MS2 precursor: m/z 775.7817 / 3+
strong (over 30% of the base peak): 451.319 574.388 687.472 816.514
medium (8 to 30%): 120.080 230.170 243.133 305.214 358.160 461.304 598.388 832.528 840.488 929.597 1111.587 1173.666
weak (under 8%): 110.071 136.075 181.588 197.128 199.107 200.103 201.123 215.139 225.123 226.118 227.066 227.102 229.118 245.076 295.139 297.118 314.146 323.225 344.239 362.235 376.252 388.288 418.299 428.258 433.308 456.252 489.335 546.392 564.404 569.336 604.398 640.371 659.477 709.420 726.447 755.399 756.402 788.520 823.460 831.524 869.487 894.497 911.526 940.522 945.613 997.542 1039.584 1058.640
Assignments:
imm(F) 120.08
internal-QA 200.10
internal-DL-CO 201.12
internal-LE-CO 215.14
internal-LE-H2O 225.12
internal-ED-H2O 227.07
internal-DL 229.12
internal-LE 243.13
internal-ED 245.08
whole tag 305.21
internal-QAN 314.15
internal-IED 358.16
b1 362.24
a2 433.31
y1 451.32
b2 461.30
a3 546.39
b3 574.39
y2 598.39
a4 659.48
b4 687.47
y3-NH3 709.42
y3 726.45
a5 788.52
b5 816.51
y4-NH3 823.46
y4 840.49
y5-NH3 894.50
y5 911.53
b6 929.60
y6 1039.58
b7 1058.64
b8 1173.67
Leading candidate: (tmtpro)-GVLLEIEDLQANQFK(tmtpro)
Probability correct: 99%
Mods: a TMTpro tag on the N-terminus and a TMTpro tag on K15
Formula: C93[13C]14H175N21[15N]4O31
Calculated monoisotopic mass: 2324.3237 Da
Mass error: -0.2 ppm
Bond coverage: 14 of 14
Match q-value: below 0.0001
Protein match: Ras GTPase-activating-like protein IQGAP1 (Iqgap1, Q9JKF1)
Protein's organism: Mus musculus
Measured neutral mass: 2324.323 Da
Residues whose order the peaks leave open: none

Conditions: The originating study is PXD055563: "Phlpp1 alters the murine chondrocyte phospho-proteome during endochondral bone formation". This one is from Mus musculus. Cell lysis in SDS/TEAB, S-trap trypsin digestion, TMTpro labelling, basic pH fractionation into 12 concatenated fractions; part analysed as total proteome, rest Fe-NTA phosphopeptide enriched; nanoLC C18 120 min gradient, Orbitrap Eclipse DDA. Proteolysis: trypsin.